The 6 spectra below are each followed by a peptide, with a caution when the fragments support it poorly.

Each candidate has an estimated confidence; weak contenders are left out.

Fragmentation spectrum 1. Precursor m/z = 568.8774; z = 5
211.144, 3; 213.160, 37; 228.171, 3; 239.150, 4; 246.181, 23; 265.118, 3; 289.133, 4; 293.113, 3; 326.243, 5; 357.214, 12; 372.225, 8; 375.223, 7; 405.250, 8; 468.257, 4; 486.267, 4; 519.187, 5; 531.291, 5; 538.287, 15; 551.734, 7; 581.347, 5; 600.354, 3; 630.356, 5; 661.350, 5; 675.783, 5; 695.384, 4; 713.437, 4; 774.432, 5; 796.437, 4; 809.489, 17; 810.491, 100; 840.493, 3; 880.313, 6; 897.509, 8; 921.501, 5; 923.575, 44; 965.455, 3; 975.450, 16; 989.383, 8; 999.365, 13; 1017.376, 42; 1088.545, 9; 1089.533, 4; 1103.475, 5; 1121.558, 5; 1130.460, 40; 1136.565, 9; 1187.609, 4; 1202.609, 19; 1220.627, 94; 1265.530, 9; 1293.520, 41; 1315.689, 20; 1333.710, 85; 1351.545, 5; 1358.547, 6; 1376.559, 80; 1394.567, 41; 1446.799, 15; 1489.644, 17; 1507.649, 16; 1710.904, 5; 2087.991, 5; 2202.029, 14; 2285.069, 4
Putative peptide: C[Carbamidomethyl]KDDEMTHLYTLIVRPDNTYEVK
Estimated confidence: 98%
Share of listed intensity explained: 69% | Protein's organism: Nematostella vectensis
Labelled peaks: 246.18 [y2], 375.22 [y3], 538.29 [y4], 965.46 [y8], 1121.56 [y9], 1220.63 [y10], 1333.71 [y11], 1446.80 [y12], 1710.90 [y14], 289.13 [b2], 519.19 [b4], 880.31 [b7], 1017.38 [b8], 1130.46 [b9], 1293.52 [b10], 1394.57 [b11], 1507.65 [b12], 2087.99 [b17], 2202.03 [b18], 228.17 [y2-H2O], 357.21 [y3-H2O], 1202.61 [y10-H2O], 1315.69 [y11-H2O], 999.37 [b8-H2O], 1376.56 [b11-H2O], 1489.64 [b12-H2O], 2285.07 [b19-H2O], 989.38 [a8], 1265.53 [a10], 213.16 [internal IV], 265.12 [internal YT], 293.11 [internal YE], 326.24 [internal LIV], 468.26 [internal VRPD]

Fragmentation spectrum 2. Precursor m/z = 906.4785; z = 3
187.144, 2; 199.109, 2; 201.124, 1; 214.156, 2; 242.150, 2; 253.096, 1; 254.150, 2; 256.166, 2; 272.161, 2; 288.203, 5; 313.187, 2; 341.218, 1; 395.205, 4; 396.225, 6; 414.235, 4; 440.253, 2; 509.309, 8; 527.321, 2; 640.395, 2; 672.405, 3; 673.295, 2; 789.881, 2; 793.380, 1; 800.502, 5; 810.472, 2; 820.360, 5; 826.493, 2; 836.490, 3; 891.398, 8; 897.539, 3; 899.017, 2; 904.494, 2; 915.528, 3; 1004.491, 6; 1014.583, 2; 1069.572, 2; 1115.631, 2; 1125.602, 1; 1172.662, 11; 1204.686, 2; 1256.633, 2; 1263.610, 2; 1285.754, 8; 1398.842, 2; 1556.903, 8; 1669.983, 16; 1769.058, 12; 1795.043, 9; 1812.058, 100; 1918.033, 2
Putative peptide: TIATAVTLGIPTPAFSTALAFYDGYR
Estimated confidence: 90%
Share of listed intensity explained: 12%
Labelled peaks: 395.21 [y3], 673.30 [y5], 820.36 [y6], 891.40 [y7], 1004.49 [y8], 1263.61 [y11], 789.88 [y14++], 440.25 [b5-H2O], 810.47 [b9-H2O], 187.14 [a2]

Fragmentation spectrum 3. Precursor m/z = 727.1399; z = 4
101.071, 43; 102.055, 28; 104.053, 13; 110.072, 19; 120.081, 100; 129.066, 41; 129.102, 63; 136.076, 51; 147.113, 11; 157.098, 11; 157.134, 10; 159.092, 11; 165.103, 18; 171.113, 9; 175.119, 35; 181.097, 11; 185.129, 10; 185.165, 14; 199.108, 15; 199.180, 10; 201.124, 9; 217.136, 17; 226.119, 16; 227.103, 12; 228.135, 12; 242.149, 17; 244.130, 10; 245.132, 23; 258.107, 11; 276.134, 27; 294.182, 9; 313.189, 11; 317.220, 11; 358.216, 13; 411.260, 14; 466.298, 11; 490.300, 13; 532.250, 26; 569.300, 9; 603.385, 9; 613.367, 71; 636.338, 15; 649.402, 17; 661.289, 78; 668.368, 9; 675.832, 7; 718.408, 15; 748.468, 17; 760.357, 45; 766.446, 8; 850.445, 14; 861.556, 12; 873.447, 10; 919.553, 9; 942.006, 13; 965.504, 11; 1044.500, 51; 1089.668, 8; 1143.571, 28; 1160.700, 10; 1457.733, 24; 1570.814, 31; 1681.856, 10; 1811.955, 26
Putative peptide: GAEPTLVQNLALQLADKVGNLVENNER
Estimated confidence: 99%
Share of listed intensity explained: 42% | Protein's organism: Nematostella vectensis
Labelled peaks: 175.12 [y1], 532.25 [y4], 661.29 [y5], 760.36 [y6], 873.45 [y7], 1044.50 [y9], 1143.57 [y10], 636.34 [y11++], 1457.73 [y13], 1570.81 [y14], 1811.96 [y16], 942.01 [y17++], 129.07 [b2], 258.11 [b3], 569.30 [b6], 668.37 [b7], 1681.86 [y15-NH3], 101.07 [a2], 313.19 [internal ALQ], 411.26 [internal PTLV], 102.06 [E immonium]

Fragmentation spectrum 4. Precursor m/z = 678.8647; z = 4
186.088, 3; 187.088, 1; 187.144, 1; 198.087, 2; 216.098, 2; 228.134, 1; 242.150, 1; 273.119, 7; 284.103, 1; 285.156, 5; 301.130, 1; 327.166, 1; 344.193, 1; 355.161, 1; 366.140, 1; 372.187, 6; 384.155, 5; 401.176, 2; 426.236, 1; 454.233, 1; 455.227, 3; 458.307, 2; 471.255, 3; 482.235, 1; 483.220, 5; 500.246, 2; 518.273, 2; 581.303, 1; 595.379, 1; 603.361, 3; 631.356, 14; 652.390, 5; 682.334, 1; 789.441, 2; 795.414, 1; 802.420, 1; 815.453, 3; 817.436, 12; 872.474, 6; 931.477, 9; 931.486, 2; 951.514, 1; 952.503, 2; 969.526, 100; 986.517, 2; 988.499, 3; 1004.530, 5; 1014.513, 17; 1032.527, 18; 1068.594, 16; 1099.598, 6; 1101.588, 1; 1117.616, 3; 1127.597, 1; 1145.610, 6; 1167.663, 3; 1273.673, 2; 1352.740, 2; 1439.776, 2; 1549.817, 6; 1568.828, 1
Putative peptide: VRDFIWNTLQSGQVVPGYGHAVLR
Estimated confidence: 99%
Share of listed intensity explained: 84% | Protein's organism: Nematostella vectensis
Labelled peaks: 458.31 [y4], 652.39 [y6], 815.45 [y7], 872.47 [y8], 969.53 [y9], 1068.59 [y10], 1167.66 [y11], 1352.74 [y13], 1439.78 [y14], 518.27 [b4], 631.36 [b5], 817.44 [b6], 931.48 [b7], 1032.53 [b8], 1145.61 [b9], 1273.67 [b10], 952.50 [y9-NH3], 1549.82 [y15-H2O], 1014.51 [b8-H2O], 1127.60 [b9-H2O], 603.36 [a5], 789.44 [a6], 1004.53 [a8], 1117.62 [a9], 186.09 [internal GQ], 198.09 [internal NT-H2O], 216.10 [internal NT], 228.13 [internal QV], 242.15 [internal LQ], 273.12 [internal QSG], 285.16 [internal GQV], 301.13 [internal WN], 372.19 [internal SGQV], 401.18 [internal QSGQ]

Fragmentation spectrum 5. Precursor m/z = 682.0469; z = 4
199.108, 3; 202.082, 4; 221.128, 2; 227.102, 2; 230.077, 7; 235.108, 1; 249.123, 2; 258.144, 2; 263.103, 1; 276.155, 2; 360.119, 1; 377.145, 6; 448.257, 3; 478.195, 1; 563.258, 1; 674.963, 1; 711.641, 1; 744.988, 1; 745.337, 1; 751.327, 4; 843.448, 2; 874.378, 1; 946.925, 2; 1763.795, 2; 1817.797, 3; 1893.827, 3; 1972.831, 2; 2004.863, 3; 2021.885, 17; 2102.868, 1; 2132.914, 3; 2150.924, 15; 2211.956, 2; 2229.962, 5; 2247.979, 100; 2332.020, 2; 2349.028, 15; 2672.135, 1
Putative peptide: NDFTPEEEEQVRKENEWC[Carbamidomethyl]EEK
Estimated confidence: 90%
Share of listed intensity explained: 89% | Protein's organism: Nematostella vectensis
Labelled peaks: 276.16 [y2], 1763.80 [y13], 946.93 [y14++], 2021.89 [y15], 2150.92 [y16], 2247.98 [y17], 2349.03 [y18], 230.08 [b2], 377.15 [b3], 478.20 [b4], 258.14 [y2-H2O], 745.34 [y11-NH3++], 2004.86 [y15-NH3], 2132.91 [y16-H2O], 2229.96 [y17-H2O], 2332.02 [y18-NH3], 360.12 [b3-NH3], 202.08 [a2], 199.11 [internal TP], 221.13 [internal FT-CO], 227.10 [internal PE], 235.11 [internal DF-CO], 249.12 [internal FT], 263.10 [internal DF]

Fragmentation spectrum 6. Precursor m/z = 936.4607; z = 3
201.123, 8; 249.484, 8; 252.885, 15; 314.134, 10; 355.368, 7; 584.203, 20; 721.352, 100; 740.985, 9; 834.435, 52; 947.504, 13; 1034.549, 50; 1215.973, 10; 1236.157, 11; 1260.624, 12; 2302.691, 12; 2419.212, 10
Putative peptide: [Acetyl]-MDPSEVEFLAEQELISILPNFSEK
Estimated confidence: 60%
Labelled peaks: 721.35 [y6], 834.44 [y7], 947.50 [y8], 1034.55 [y9], 584.20 [b5-H2O], 201.12 [internal IS], 314.13 [internal PSE]

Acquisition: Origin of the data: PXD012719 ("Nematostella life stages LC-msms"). Source species: Nematostella vectensis. The protein sample was treated with trypsin for digestion. What were the spectra measured on? Q Exactive. Processing: isotope clusters collapsed and converted to charge 1; other peaks left as measured.